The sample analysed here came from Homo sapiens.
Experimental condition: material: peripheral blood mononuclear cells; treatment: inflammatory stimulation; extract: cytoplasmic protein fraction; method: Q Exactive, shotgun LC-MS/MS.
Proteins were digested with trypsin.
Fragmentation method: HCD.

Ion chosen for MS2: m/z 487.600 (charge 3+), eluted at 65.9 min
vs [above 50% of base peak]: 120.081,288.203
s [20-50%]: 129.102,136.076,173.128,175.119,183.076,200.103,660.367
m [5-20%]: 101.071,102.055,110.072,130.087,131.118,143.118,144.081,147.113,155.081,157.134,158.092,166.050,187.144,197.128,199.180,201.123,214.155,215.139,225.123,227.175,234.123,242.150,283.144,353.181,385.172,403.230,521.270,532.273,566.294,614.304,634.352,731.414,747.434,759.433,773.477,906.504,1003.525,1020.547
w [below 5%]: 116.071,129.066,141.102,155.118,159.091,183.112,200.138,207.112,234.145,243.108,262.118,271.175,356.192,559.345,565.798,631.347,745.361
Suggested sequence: AQLQNFVKEDLR, 99%
Theoretical neutral mass: 1459.7783 Da | Share of listed intensity explained: 52% | Bonds covered: 9 of 11 | Protein: Arf-GAP with coiled-coil, ANK repeat and PH domain-containing protein 2 (ACAP2, Q15057) | Organism: Homo sapiens | Neutral mass: 1459.778 Da | Stretches of unproven order: A1-Q2, L3-Q4
Assignments: y1 at 175.12, y2 at 288.20, y3 at 403.23, y4 at 532.27, y5 at 660.37, y6 at 759.43, y7 at 906.50, y8 at 1020.55, y10++ at 631.35, b2 at 200.10, y1-NH3 at 158.09, y2-NH3 at 271.18, y8-NH3 at 1003.53, y9-H2O++ at 565.80, y9-NH3++ at 566.29, b2-NH3 at 183.08, b9-NH3++ at 521.27, int(QL-CO) at 214.16, int(NF-CO) at 234.12, int(QL) at 242.15, int(QN) at 243.11, int(NF) at 262.12, int(LQN) at 356.19, imm. Q at 101.07, imm. E at 102.06, imm. F at 120.08